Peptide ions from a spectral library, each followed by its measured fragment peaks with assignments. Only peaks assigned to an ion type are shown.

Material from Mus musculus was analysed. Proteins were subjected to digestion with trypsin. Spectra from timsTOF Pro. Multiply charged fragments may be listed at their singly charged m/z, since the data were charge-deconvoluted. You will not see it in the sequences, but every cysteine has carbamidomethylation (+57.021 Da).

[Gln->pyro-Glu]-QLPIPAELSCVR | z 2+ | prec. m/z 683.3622
298.140[39] = PAE internal
322.171[83] = b3
411.222[31] = IPAE internal
466.230[83] = y8^2
521.245[105] = y4
617.309[31] = y5-NH3
634.340[43] = y5
763.375[265] = y6
834.414[187] = y7
931.465[999] = y8
P(correct): 99%